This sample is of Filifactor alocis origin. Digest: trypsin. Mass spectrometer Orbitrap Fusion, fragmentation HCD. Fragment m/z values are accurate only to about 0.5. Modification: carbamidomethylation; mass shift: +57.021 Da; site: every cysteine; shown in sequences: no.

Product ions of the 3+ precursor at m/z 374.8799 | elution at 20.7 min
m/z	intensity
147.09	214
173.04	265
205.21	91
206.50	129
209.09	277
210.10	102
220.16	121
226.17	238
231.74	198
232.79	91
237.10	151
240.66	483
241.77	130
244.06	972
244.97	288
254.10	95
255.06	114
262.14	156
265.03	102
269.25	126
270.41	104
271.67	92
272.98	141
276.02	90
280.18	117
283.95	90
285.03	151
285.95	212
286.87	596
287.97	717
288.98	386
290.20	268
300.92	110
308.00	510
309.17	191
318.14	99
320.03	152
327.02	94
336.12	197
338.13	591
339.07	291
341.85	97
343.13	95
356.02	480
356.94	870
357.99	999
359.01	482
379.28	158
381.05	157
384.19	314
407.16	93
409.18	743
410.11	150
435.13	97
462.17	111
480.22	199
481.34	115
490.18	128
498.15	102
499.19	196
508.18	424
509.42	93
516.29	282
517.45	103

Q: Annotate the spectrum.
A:
- y1, 147.09
- y2, 244.06
- y5, 516.29
- y6(2+), 308.00
- y7(2+), 357.99
- b3, 338.13
- b4, 409.18
- b5, 508.18
- b4 iso1, 410.11
- y5 iso1, 517.45

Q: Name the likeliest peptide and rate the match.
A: TVHAVVNGTPK
Conf.: secure, 99%